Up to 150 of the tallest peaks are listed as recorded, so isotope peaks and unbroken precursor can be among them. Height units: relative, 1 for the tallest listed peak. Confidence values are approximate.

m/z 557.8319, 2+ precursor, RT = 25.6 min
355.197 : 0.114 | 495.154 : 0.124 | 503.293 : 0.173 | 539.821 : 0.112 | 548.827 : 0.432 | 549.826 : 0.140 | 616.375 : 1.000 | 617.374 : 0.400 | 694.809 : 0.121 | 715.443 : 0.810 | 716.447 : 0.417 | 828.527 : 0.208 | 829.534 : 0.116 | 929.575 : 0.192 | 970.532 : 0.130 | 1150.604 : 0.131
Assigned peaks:
y4: 503.293
y5: 616.375
y6: 715.443
y7: 828.527
y8: 929.575
precursor-H2O++: 548.827
y5 iso1: 617.374
y6 iso1: 716.447
y7 iso1: 829.534
Assignment: QGTLVLTNIR - 99%
Molecular formula: C48H87N15O15
Monoisotopic mass: 1113.6506 Da
Precursor error: -1.2 ppm
Intensity explained: 81%
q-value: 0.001
Protein: BBSome complex member BBS5 (SS50377_17552, V6LPV3)
Position in protein: 54-63
Observed mass: 1113.649 Da

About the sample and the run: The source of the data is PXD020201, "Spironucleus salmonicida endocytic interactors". The analysed material came from Spironucleus salmonicida. The sample: extract: native anti-HA co-immunoprecipitation eluate. For digestion, trypsin was used. Tandem mass spectra were obtained on Orbitrap Fusion Lumos.